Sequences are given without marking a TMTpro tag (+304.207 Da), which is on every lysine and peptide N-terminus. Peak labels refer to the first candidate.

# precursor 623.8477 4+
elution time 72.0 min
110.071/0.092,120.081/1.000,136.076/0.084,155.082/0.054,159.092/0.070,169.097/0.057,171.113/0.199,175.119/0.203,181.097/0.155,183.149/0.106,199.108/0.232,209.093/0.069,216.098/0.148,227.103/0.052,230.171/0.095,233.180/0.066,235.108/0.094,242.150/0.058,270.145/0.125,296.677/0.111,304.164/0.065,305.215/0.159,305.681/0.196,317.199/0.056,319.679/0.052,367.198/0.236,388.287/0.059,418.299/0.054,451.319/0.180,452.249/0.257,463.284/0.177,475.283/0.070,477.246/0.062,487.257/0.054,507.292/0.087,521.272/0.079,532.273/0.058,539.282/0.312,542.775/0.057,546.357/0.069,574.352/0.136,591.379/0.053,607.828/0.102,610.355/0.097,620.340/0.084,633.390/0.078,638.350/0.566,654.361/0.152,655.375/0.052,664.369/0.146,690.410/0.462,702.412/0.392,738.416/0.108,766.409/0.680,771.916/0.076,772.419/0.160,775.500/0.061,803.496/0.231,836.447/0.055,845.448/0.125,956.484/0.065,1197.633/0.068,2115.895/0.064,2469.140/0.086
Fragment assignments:
mz,ion
120.081,imm. F
175.119,y1
304.164,y2
305.215,whole tag
463.284,b2
487.257,y8++
542.775,y9-NH3++
607.828,y10++
633.390,b4
664.369,y11++
690.410,b5
771.916,y13++
775.500,a6
803.496,b6
836.447,y14-H2O++
845.448,y14++
956.484,y8-NH3
1197.633,y10-NH3
Interpretation: GTLGGLFSQILQGEDIVRER
Posterior probability: 99%
Next best: none found
Modified residues: only the fixed ones | Chemical formula: C103[13C]7H183N29[15N]2O34 | Precursor error: -4.1 ppm | Precursor neutral mass: 2491.362 Da | Residues whose order the peaks leave open: G1-T2, L3-G4, S8-Q9, L11-Q12, G13-R18

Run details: Material from Homo sapiens was analysed. Enzyme used for proteolysis: trypsin. Which instrument and fragmentation? Orbitrap Exploris 480 and HCD.